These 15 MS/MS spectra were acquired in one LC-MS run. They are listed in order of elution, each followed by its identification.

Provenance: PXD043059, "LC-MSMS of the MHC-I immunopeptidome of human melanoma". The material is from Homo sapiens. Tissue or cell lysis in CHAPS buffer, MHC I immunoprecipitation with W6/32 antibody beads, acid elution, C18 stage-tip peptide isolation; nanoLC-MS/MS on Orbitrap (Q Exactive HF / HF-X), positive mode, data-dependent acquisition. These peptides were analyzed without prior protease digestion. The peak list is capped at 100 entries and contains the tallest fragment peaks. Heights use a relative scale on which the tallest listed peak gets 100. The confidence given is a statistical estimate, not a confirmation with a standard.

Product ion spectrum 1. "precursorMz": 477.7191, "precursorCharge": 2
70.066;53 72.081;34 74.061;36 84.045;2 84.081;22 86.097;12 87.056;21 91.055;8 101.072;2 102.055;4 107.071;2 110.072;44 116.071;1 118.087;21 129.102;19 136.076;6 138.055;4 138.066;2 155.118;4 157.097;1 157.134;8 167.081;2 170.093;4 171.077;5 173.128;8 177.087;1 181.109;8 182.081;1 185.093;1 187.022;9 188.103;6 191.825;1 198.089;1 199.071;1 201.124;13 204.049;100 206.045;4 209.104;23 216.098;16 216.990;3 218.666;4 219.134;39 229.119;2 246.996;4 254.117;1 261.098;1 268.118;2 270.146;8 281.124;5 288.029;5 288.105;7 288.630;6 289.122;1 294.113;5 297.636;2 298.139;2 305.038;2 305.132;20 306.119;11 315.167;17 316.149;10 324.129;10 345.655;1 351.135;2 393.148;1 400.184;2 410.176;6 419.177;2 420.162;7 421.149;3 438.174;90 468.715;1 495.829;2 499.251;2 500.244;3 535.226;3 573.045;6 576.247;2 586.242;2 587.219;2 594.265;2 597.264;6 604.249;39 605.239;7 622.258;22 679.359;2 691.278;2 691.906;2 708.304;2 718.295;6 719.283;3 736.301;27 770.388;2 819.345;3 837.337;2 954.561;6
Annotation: 118.087 -> y1 +V, 219.134 -> y2 +T, 209.104 -> b2 +HA, 324.129 -> b3 +D, 438.174 -> b4 +N, 535.226 -> b5 +P, 268.118 -> b5 2+, 622.258 -> b6 +S, 736.301 -> b7 +N, 419.177 -> b8 2+ +T, 201.124 -> y2-H2O, 315.167 -> y3-H2O, 316.149 -> y3-NH3, 499.251 -> y5-H2O, 306.119 -> b3-H2O, 420.162 -> b4-H2O, 421.149 -> b4-NH3, 604.249 -> b6-H2O, 605.239 -> b6-NH3, 718.295 -> b7-H2O, 719.283 -> b7-NH3, 819.345 -> b8-H2O, 410.176 -> b8-H2O 2+, 181.109 -> a2, 594.265 -> a6, 708.304 -> a7, 468.715 -> prec-H2O 2+, 157.097 -> internal PS-CO, 167.081 -> internal PS-H2O, 185.093 -> internal PS, 188.103 -> internal NT-CO, 198.089 -> internal NT-H2O, 216.098 -> internal NT, 400.184 -> internal PSNT, 70.066 -> imm P, 72.081 -> imm V, 74.061 -> imm T, 87.056 -> imm N, 110.072 -> imm H
Best hit: HADNPSNTV
Estimated confidence: confident
Could also be: n/a
Calculated mass: 953.4203 Da
Neutral mass: 953.424 Da
Stretches of unproven order: H1-A2

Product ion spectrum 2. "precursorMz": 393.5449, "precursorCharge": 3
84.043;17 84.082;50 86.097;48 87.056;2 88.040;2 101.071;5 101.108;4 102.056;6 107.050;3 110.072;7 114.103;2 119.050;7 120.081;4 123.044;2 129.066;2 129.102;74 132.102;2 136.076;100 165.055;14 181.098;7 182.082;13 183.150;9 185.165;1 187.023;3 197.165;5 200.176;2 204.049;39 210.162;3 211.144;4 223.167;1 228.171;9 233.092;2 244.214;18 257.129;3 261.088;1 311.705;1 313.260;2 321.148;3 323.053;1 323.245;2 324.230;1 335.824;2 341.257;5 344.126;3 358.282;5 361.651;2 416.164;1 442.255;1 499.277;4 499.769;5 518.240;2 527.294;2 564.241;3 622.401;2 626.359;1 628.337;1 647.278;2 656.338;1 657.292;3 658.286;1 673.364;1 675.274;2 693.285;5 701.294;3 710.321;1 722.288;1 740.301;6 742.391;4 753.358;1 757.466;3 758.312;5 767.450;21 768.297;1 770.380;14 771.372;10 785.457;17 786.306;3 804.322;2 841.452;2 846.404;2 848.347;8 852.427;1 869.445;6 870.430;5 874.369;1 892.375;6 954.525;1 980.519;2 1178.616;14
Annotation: 182.082 -> y1 +Y, 710.321 -> y5, 228.171 -> b2 +KV, 341.257 -> b3 +L, 442.255 -> b7 2+, 499.277 -> b8 2+ +N, 564.241 -> y4-NH3, 693.285 -> y5-NH3, 210.162 -> b2-H2O, 211.144 -> b2-NH3, 323.245 -> b3-H2O, 324.230 -> b3-NH3, 980.519 -> b8-NH3, 101.108 -> a1, 200.176 -> a2, 313.260 -> a3, 1178.616 -> prec, 527.294 -> internal LQER, 84.082 -> imm K-NH3, 86.097 -> imm L/I, 87.056 -> imm N, 101.071 -> imm Q, 102.056 -> imm E, 136.076 -> imm Y
Best hit: KVLQERENY
Estimated confidence: confident
Could also be: n/a
Calculated mass: 1177.6091 Da
Neutral mass: 1177.613 Da
Stretches of unproven order: K1-V2, E5-E7

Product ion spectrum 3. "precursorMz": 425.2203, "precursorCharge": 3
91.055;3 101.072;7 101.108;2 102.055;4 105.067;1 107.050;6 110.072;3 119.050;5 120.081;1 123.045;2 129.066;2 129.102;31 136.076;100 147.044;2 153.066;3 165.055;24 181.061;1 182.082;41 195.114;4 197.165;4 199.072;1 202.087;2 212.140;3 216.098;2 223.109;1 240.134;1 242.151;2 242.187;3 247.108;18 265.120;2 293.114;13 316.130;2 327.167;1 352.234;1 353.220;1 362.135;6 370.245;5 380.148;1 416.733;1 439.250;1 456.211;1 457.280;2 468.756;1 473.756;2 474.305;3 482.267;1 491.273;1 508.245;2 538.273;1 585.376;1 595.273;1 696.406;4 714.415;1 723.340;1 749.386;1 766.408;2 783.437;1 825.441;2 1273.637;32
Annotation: 182.082 -> y1 +Y, 242.187 -> b2 +KL, 370.245 -> b3 +Q, 457.280 -> b4 +S, 585.376 -> b5 +K, 714.415 -> b6 +E, 293.114 -> y2-NH3, 380.148 -> y3-NH3, 352.234 -> b3-H2O, 353.220 -> b3-NH3, 696.406 -> b6-H2O, 473.756 -> b8-H2O 2+, 538.273 -> b9-NH3 2+, 101.108 -> a1, 1273.637 -> prec, 216.098 -> internal QS, 242.151 -> internal LQ, 508.245 -> internal SKEY, 101.072 -> imm Q, 102.055 -> imm E, 136.076 -> imm Y
Best hit: KLQSKEYSQY
Estimated confidence: confident
Could also be: n/a
Calculated mass: 1272.6350 Da
Neutral mass: 1272.639 Da
Stretches of unproven order: K1-L2, Y7-Q9

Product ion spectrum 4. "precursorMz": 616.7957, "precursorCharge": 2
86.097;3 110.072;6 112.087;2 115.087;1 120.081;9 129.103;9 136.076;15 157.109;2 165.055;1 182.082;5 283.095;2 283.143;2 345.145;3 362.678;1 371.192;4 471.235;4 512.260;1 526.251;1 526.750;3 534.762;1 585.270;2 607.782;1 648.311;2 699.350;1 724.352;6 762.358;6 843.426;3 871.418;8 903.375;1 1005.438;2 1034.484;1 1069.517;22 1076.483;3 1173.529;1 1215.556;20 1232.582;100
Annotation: 182.082 -> y1 +Y, 345.145 -> y2 +Y, 648.311 -> y4 +RF, 762.358 -> y5 +N, 1005.438 -> y7 +NE, 1076.483 -> y8 +A, 471.235 -> b4, 585.270 -> b5 +N, 371.192 -> b6 2+ +R, 526.251 -> b8 2+ +FY, 724.352 -> b6-NH3, 362.678 -> b6-NH3 2+, 871.418 -> b7-NH3, 1034.484 -> b8-NH3, 607.782 -> prec-H2O 2+, 1232.582 -> prec, 112.087 -> imm R-NH3, 120.081 -> imm F, 136.076 -> imm Y
Best hit: RANENRFYY
Estimated confidence: confident
Could also be: n/a
Calculated mass: 1231.5734 Da
Neutral mass: 1231.577 Da
Stretches of unproven order: N3-E4

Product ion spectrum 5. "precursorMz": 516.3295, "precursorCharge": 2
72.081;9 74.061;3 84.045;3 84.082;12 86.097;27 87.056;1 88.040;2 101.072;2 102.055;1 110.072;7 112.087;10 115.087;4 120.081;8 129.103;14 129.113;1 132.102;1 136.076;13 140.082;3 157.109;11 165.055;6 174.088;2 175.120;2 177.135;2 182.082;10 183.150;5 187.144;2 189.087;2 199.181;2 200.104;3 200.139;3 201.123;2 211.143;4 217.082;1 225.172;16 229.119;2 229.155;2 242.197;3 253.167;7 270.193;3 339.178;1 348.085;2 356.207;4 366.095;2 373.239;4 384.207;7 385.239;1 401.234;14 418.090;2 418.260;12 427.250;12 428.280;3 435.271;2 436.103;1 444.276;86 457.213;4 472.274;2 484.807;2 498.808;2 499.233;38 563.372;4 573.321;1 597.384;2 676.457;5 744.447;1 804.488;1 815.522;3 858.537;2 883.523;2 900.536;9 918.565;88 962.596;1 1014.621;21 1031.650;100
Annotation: 132.102 -> y1 +L, 435.271 -> y3 +FR, 563.372 -> y4 +K, 676.457 -> y5 +L, 200.104 -> b2 +AQ, 356.207 -> b3 +R, 597.384 -> b5 +LK, 744.447 -> b6 +F, 900.536 -> b7 +R, 270.193 -> y2-H2O, 815.522 -> y6-NH3, 339.178 -> b3-NH3, 883.523 -> b7-NH3, 1031.650 -> prec, 84.045 -> imm Q-NH3, 84.082 -> imm K-NH3, 86.097 -> imm L/I, 101.072 -> imm Q, 112.087 -> imm R-NH3, 120.081 -> imm F, 129.113 -> imm R
Best hit: AQRLKFRL
Estimated confidence: fairly confident
Could also be: n/a
Calculated mass: 1030.6400 Da
Neutral mass: 1030.644 Da
Stretches of unproven order: A1-Q2

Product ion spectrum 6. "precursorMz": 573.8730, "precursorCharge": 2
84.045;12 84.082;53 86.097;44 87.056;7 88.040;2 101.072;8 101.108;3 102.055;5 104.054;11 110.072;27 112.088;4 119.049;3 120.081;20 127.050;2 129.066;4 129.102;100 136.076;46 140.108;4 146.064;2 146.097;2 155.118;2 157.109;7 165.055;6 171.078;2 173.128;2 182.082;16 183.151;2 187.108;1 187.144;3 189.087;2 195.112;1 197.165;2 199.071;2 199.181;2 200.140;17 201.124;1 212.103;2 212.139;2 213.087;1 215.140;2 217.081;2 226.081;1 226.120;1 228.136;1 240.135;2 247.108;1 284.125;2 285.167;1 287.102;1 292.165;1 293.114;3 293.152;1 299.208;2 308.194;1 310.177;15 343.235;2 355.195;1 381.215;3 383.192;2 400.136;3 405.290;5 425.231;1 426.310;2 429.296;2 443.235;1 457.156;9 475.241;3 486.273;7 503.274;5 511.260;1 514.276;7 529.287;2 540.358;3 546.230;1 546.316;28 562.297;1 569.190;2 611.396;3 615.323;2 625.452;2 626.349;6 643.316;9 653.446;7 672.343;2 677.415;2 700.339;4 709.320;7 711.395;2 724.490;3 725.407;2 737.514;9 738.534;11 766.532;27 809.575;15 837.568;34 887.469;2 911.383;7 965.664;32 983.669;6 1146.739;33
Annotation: 182.082 -> y1 +Y, 310.177 -> y2 +K, 381.215 -> y3 +A, 540.358 -> b5, 653.446 -> b6 +L, 766.532 -> b7 +L, 837.568 -> b8 +A, 965.664 -> b9 +K, 292.165 -> y2-H2O, 293.152 -> y2-NH3, 625.452 -> a6, 738.534 -> a7, 809.575 -> a8, 1146.739 -> prec, 426.310 -> internal AKLL, 84.082 -> imm K-NH3, 86.097 -> imm L/I, 101.108 -> imm K, 112.088 -> imm R-NH3, 136.076 -> imm Y
Best hit: RLAAKLLAKY
Estimated confidence: confident
Could also be: n/a
Calculated mass: 1145.7285 Da
Neutral mass: 1145.731 Da
Stretches of unproven order: R1-K5

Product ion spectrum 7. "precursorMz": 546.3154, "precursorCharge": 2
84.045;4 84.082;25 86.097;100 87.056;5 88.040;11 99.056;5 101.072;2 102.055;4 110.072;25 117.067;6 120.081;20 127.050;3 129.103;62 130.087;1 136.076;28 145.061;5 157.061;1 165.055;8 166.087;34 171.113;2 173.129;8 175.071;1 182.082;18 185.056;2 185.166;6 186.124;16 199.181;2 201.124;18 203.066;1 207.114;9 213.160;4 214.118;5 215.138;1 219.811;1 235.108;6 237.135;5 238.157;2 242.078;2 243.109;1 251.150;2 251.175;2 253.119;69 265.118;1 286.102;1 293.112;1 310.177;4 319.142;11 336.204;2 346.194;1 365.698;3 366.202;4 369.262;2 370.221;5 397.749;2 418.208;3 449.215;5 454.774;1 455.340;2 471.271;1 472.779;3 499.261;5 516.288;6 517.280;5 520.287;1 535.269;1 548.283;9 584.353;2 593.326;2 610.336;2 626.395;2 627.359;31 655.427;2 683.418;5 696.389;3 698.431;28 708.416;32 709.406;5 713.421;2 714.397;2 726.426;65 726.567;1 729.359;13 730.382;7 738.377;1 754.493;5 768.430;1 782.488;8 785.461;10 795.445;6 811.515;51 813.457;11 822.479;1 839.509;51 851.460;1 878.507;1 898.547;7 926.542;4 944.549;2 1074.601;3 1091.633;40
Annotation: 166.087 -> y1 +F, 253.119 -> y2 +S, 366.202 -> y3 +I, 878.507 -> y7, 214.118 -> b2 +NV, 370.221 -> b3 +R, 499.261 -> b4 +E, 627.359 -> b5 +K, 726.426 -> b6 +V, 839.509 -> b7 +I, 926.542 -> b8 +S, 235.108 -> y2-H2O, 610.336 -> b5-NH3, 708.416 -> b6-H2O, 709.406 -> b6-NH3, 822.479 -> b7-NH3, 454.774 -> b8-H2O 2+, 87.056 -> a1, 186.124 -> a2, 471.271 -> a4, 698.431 -> a6, 811.515 -> a7, 898.547 -> a8, 173.129 -> internal IS-CO, 185.166 -> internal VI-CO, 201.124 -> internal IS, 213.160 -> internal VI, 84.045 -> imm E-H2O, 84.082 -> imm K-NH3, 86.097 -> imm L/I, 102.055 -> imm E, 120.081 -> imm F
Best hit: NVREKVISF
Estimated confidence: confident
Could also be: n/a
Calculated mass: 1090.6135 Da
Neutral mass: 1090.616 Da
Stretches of unproven order: N1-V2

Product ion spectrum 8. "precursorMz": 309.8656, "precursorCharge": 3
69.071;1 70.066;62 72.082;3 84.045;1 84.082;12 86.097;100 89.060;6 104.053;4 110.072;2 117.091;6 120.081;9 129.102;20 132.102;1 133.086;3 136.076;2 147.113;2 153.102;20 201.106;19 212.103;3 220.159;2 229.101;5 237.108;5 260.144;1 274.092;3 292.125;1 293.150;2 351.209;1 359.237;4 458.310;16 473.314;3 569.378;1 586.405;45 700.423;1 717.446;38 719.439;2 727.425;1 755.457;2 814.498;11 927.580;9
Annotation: 132.102 -> y1 +L, 359.237 -> y3 +RA, 458.310 -> y4 +V, 586.405 -> y5 +K, 717.446 -> y6 +M, 814.498 -> y7 +P, 569.378 -> y5-NH3, 700.423 -> y6-NH3, 927.580 -> prec, 201.106 -> internal PM-CO, 229.101 -> internal PM, 260.144 -> internal MK, 70.066 -> imm P, 72.082 -> imm V, 84.082 -> imm K-NH3, 86.097 -> imm L/I, 104.053 -> imm M
Best hit: LPMKVRAL
Estimated confidence: confident
Could also be: n/a
Calculated mass: 926.5735 Da
Neutral mass: 926.575 Da
Stretches of unproven order: R6-A7

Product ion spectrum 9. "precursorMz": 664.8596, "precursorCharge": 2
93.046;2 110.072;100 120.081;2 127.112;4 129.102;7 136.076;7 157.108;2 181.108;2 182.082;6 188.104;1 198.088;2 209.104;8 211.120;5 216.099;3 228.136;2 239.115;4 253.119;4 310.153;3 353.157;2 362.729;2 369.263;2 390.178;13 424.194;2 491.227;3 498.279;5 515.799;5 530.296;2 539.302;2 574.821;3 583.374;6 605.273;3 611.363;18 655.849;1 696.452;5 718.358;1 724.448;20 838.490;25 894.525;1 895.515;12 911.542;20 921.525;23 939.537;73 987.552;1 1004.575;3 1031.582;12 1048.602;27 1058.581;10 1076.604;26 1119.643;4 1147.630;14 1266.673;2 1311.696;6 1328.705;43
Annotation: 182.082 -> y1 +Y, 253.119 -> y2 +A, 390.178 -> y3 +H, 491.227 -> y4 +T, 605.273 -> y5 +N, 718.358 -> y6 +I, 1058.581 -> y9 +LNI, 498.279 -> b4, 611.363 -> b5 +I, 724.448 -> b6 +I, 362.729 -> b6 2+, 838.490 -> b7 +N, 939.537 -> b8 +T, 1076.604 -> b9 +H, 1147.630 -> b10 +A, 921.525 -> b8-H2O, 530.296 -> b9-NH3 2+, 696.452 -> a6, 911.542 -> a8, 1048.602 -> a9, 1119.643 -> a10, 655.849 -> prec-H2O 2+, 1328.705 -> prec, 181.108 -> internal HA-CO, 188.104 -> internal NT-CO, 198.088 -> internal NT-H2O, 209.104 -> internal HA, 211.120 -> internal TH-CO, 216.099 -> internal NT, 228.136 -> internal NL, 239.115 -> internal TH, 310.153 -> internal THA, 353.157 -> internal NTH, 424.194 -> internal NTHA, 110.072 -> imm H, 136.076 -> imm Y
Best hit: RNLNIINTHAY
Estimated confidence: confident
Could also be: n/a
Calculated mass: 1327.6997 Da
Neutral mass: 1327.705 Da
Stretches of unproven order: R1-N2, L3-N4

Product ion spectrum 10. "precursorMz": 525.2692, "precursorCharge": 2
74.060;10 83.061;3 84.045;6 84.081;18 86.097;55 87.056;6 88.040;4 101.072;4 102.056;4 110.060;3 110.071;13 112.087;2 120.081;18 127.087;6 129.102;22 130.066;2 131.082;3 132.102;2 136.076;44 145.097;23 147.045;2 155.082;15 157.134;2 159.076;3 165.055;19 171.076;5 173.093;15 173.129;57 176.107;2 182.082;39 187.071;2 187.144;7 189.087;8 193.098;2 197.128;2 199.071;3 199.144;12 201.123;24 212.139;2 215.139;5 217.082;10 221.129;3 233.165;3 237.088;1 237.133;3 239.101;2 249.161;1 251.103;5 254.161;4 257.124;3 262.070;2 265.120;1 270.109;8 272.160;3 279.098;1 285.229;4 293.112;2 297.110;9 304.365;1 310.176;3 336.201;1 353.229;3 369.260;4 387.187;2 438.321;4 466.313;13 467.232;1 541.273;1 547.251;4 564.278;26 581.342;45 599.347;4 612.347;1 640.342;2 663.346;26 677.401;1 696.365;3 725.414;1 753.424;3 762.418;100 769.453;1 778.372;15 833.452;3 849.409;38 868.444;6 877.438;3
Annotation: 182.082 -> y1 +Y, 564.278 -> y4 +PRE, 663.346 -> y5 +V, 778.372 -> y6 +D, 849.409 -> y7 +A, 201.123 -> b2 +SL, 272.160 -> b3 +A, 387.187 -> b4 +D, 868.444 -> b8, 293.112 -> y2-H2O, 547.251 -> y4-NH3, 173.129 -> a2, 159.076 -> internal AD-CO, 187.071 -> internal AD, 197.128 -> internal VP, 254.161 -> internal PR, 353.229 -> internal VPR, 84.045 -> imm E-H2O, 86.097 -> imm L/I, 88.040 -> imm D, 102.056 -> imm E, 112.087 -> imm R-NH3, 136.076 -> imm Y
Best hit: SLADVPREY
Estimated confidence: confident
Could also be: n/a
Calculated mass: 1048.5189 Da
Neutral mass: 1048.524 Da
Stretches of unproven order: S1-L2, P6-E8

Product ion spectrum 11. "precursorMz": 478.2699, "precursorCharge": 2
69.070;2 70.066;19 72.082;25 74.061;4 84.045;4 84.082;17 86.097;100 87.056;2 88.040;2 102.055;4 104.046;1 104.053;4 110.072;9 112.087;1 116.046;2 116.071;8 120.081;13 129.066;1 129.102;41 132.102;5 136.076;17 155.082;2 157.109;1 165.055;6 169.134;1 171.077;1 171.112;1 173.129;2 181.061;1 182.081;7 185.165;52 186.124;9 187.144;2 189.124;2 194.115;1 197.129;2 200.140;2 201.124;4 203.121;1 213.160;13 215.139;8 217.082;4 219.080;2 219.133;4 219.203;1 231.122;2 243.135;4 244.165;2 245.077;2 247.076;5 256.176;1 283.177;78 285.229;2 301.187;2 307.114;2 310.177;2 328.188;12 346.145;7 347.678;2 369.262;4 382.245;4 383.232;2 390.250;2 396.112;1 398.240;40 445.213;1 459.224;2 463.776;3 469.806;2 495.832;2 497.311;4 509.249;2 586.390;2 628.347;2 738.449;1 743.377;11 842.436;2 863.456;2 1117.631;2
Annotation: 116.071 -> y1 +P, 244.165 -> y2 +K, 301.187 -> y3 +G, 398.240 -> y4 +P, 497.311 -> y5 +V, 628.347 -> y6 +M, 743.377 -> y7 +D, 842.436 -> y8 +V, 213.160 -> b2 +IV, 328.188 -> b3 +D, 459.224 -> b4 +M, 283.177 -> y3-H2O, 310.177 -> b3-H2O, 185.165 -> a2, 155.082 -> internal PG, 169.134 -> internal VP-CO, 186.124 -> internal GK, 197.129 -> internal VP, 219.080 -> internal DM-CO, 247.076 -> internal DM, 346.145 -> internal VDM, 382.245 -> internal VPGK, 445.213 -> internal VDMV, 70.066 -> imm P, 72.082 -> imm V, 84.082 -> imm K-NH3, 86.097 -> imm L/I, 88.040 -> imm D, 104.053 -> imm M
Best hit: IVDMVPGKP
Estimated confidence: confident
Could also be: n/a
Calculated mass: 954.5208 Da
Neutral mass: 954.525 Da
Stretches of unproven order: none

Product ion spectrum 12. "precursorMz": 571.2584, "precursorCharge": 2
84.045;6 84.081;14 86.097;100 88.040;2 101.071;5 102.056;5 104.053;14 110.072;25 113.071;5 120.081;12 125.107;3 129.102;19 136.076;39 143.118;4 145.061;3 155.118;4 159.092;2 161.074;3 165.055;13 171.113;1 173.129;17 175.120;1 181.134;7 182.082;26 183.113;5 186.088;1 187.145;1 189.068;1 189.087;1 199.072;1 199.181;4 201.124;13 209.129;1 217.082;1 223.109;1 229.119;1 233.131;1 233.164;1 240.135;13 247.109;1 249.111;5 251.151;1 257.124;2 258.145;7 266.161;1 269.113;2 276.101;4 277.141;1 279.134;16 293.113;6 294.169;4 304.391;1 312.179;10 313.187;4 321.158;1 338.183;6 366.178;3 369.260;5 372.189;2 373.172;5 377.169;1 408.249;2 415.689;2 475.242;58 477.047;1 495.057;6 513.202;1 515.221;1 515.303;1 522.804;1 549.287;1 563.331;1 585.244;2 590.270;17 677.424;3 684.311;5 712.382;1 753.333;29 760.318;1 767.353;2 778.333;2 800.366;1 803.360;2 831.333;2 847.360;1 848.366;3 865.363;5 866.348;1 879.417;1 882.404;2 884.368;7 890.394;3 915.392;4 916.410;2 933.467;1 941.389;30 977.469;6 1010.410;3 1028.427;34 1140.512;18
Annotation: 182.082 -> y1 +Y, 338.183 -> y2 +R, 475.242 -> y3 +H, 590.270 -> y4 +D, 753.333 -> y5 +Y, 377.169 -> y5 2+, 884.368 -> y6 +M, 941.389 -> y7 +G, 1028.427 -> y8 +S, 201.124 -> b2 +LS, 258.145 -> b3 +G, 321.158 -> y2-NH3, 1010.410 -> y8-H2O, 183.113 -> b2-H2O, 240.135 -> b3-H2O, 173.129 -> a2, 145.061 -> internal SG, 161.074 -> internal GM-CO, 189.068 -> internal GM, 276.101 -> internal SGM, 294.169 -> internal HR, 86.097 -> imm L/I, 88.040 -> imm D, 104.053 -> imm M, 110.072 -> imm H, 136.076 -> imm Y
Best hit: LSGMYDHRY
Estimated confidence: confident
Could also be: n/a
Calculated mass: 1140.5022 Da
Neutral mass: 1140.502 Da
Stretches of unproven order: none

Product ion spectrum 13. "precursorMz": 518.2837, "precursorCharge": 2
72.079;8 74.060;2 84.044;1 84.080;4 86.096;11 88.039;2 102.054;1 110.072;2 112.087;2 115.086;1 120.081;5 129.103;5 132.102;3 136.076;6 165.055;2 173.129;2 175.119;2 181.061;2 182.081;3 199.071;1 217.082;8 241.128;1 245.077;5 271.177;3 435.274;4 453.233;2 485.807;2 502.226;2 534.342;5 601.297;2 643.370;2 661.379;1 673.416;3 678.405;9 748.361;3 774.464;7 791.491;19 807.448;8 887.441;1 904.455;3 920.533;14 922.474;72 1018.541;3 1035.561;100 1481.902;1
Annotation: 132.102 -> y1 +L, 435.274 -> y3 +FR, 534.342 -> y4 +V, 791.491 -> y6 +TR, 920.533 -> y7 +E, 245.077 -> b2 +DE, 502.226 -> b4 +TR, 601.297 -> b5 +V, 748.361 -> b6 +F, 904.455 -> b7 +R, 271.177 -> y2-NH3, 673.416 -> y5-NH3, 774.464 -> y6-NH3, 887.441 -> b7-NH3, 88.039 -> a1, 217.082 -> a2, 1035.561 -> prec, 72.079 -> imm V, 74.060 -> imm T, 84.044 -> imm E-H2O, 86.096 -> imm L/I, 102.054 -> imm E, 112.087 -> imm R-NH3, 120.081 -> imm F
Best hit: DETRVFRL
Estimated confidence: confident
Could also be: n/a
Calculated mass: 1034.5509 Da
Neutral mass: 1034.553 Da
Stretches of unproven order: T3-R4

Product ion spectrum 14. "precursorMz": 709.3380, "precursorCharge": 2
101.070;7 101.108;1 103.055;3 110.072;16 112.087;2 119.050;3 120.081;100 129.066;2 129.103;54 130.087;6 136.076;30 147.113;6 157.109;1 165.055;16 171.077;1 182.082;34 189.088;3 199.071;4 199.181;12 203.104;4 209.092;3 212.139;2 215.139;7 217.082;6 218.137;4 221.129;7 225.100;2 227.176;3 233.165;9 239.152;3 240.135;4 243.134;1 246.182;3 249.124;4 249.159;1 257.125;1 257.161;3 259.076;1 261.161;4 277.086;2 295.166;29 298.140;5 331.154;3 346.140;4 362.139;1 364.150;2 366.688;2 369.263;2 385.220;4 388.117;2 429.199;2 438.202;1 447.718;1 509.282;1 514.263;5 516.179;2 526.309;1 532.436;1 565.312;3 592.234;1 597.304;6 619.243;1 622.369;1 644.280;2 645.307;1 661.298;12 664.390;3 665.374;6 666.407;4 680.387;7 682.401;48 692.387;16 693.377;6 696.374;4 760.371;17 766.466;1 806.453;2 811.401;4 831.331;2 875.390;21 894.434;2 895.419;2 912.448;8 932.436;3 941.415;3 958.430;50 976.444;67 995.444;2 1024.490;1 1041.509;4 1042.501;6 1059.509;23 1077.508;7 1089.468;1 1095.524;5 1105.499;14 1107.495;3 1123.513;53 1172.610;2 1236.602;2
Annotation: 182.082 -> y1 +Y, 295.166 -> y2 +L, 257.161 -> b2 +KQ, 385.220 -> b3 +Q, 514.263 -> b4 +E, 661.298 -> b5 +M(ox), 331.154 -> b5 2+, 760.371 -> b6 +V, 875.390 -> b7 +D, 438.202 -> b7 2+, 976.444 -> b8 +T, 1123.513 -> b9 +F, 1236.602 -> b10 +L, 239.152 -> b2-H2O, 240.135 -> b2-NH3, 597.304 -> b5-CH4SO, 644.280 -> b5-NH3, 696.374 -> b6-CH4SO, 811.401 -> b7-CH4SO, 429.199 -> b7-H2O 2+, 912.448 -> b8-CH4SO, 958.430 -> b8-H2O, 1059.509 -> b9-CH4SO, 1105.499 -> b9-H2O, 101.108 -> a1, 1095.524 -> a9, 189.088 -> internal DT-CO, 199.071 -> internal DT-H2O, 217.082 -> internal DT, 221.129 -> internal TF-CO, 233.165 -> internal FL-CO, 249.124 -> internal TF, 257.125 -> internal QQ, 259.076 -> internal EM(ox)-H2O, 261.161 -> internal FL, 277.086 -> internal EM(ox), 346.140 -> internal DTF-H2O, 362.139 -> internal M(ox)VD, 364.150 -> internal DTF, 101.070 -> imm Q, 120.081 -> imm F, 136.076 -> imm Y
Best hit: KQQEM(ox)VDTFLY
Estimated confidence: confident
Could also be: n/a
Calculated mass: 1416.6595 Da
Neutral mass: 1416.661 Da
Stretches of unproven order: K1-Q2

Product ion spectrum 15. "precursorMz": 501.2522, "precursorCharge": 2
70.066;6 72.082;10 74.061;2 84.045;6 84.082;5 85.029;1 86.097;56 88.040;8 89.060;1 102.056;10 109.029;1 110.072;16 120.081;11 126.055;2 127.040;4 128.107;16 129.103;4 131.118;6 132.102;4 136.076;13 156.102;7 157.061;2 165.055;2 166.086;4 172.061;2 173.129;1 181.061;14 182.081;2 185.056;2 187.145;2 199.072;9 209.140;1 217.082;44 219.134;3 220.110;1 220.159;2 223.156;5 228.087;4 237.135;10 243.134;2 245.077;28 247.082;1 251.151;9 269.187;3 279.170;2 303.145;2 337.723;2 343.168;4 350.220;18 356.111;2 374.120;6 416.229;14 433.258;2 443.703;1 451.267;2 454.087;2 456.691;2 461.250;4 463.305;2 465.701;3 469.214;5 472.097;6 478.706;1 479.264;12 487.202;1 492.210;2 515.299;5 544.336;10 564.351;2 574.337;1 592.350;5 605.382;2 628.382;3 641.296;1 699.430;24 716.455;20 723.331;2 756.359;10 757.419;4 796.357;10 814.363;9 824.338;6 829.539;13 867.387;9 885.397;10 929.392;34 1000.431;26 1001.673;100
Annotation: 166.086 -> y1 +F, 279.170 -> y2 +I, 416.229 -> y3 +H, 515.299 -> y4 +V, 628.382 -> y5 +L, 757.419 -> y6 +E, 245.077 -> b2 +DE, 374.120 -> b3 +E, 487.202 -> b4 +L, 723.331 -> b6 +VH, 356.111 -> b3-H2O, 88.040 -> a1, 217.082 -> a2, 350.220 -> internal LVH, 463.305 -> internal LVHI, 479.264 -> internal ELVH, 72.082 -> imm V, 84.045 -> imm E-H2O, 86.097 -> imm L/I, 102.056 -> imm E, 110.072 -> imm H, 120.081 -> imm F
Best hit: DEELVHIF
Estimated confidence: confident
Could also be: n/a
Calculated mass: 1000.4866 Da
Neutral mass: 1000.490 Da
Stretches of unproven order: D1-E2